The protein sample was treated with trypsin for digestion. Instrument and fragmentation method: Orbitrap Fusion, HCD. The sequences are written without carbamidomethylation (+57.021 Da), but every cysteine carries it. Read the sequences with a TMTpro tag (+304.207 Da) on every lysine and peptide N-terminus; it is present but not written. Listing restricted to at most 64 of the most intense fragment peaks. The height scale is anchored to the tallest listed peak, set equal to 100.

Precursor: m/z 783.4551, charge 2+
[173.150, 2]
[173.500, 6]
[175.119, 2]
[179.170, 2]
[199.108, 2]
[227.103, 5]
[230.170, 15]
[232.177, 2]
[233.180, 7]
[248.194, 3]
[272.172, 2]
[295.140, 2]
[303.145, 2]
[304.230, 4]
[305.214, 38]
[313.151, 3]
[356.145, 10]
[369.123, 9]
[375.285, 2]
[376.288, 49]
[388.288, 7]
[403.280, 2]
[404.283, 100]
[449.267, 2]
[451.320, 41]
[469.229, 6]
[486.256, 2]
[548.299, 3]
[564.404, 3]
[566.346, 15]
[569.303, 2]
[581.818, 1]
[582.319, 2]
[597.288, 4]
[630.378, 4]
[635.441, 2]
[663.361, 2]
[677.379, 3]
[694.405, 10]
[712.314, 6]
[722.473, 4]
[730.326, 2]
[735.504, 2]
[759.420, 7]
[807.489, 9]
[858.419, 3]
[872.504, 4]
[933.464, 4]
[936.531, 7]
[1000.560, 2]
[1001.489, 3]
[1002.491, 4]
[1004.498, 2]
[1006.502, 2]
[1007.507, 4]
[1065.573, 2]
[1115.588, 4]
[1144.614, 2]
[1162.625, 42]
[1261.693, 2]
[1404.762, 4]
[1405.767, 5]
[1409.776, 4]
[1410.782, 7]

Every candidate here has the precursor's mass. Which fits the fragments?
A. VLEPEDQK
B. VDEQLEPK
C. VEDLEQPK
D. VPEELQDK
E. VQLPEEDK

Result: D, VPEELQDK. b and y ions with a match: 7 for A, 5 for B, 5 for C, 14 for D and 7 for E.

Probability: 0.99
Annotation: 199.108 -> int(PE-CO); 227.103 -> int(PE); 305.214 -> whole tag; 356.145 -> int(PEE); 376.288 -> a1; 404.283 -> b1; 451.320 -> y1; 469.229 -> int(PEEL); 566.346 -> y2; 581.818 -> y7 2+; 582.319 -> y7 2+ M+1; 597.288 -> int(PEELQ); 630.378 -> b3; 677.379 -> y3-NH3; 694.405 -> y3; 712.314 -> int(PEELQD); 759.420 -> b4; 807.489 -> y4; 872.504 -> b5; 936.531 -> y5; 1000.560 -> b6; 1065.573 -> y6; 1115.588 -> b7; 1144.614 -> y7-H2O; 1162.625 -> y7